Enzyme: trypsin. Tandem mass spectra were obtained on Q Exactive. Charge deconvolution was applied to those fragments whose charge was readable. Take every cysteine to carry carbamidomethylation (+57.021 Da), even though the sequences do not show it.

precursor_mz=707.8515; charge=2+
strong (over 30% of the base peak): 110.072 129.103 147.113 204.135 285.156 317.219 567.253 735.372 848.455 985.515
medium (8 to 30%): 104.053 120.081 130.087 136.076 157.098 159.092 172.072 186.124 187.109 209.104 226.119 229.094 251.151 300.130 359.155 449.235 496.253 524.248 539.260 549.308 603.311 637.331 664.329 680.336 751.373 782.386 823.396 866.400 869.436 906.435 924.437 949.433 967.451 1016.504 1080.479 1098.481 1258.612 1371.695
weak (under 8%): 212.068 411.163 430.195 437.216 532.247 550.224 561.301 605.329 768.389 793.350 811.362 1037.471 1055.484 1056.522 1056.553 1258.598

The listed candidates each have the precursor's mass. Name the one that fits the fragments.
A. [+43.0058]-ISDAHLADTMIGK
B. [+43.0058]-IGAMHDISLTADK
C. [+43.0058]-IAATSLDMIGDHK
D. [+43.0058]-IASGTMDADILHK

A ([+43.0058]-ISDAHLADTMIGK). Match counts for b and y ions: 19 for A, 4 for B, 4 for C and 3 for D.

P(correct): 90%
Fragment annotation: 104.05 = immonium M, 110.07 = immonium H, 129.10 = a1, 130.09 = y1-17, 147.11 = y1, 157.10 = b1, 186.12 = y2-18, 187.11 = y2-17, 204.14 = y2, 209.10 = AH internal, 226.12 = b2-18, 251.15 = HL internal, 317.22 = y3, 359.16 = b3, 411.16 = SDAH internal, 430.20 = b4, 437.22 = DAHL internal, 539.26 = a5, 549.31 = y5, 567.25 = b5, 664.33 = y6, 680.34 = b6, 735.37 = y7, 751.37 = b7, 848.46 = y8, 866.40 = b8, 949.43 = b9-18, 967.45 = b9, 985.52 = y9, 1056.55 = y10, 1080.48 = b10-18, 1098.48 = b10, 1258.61 = y12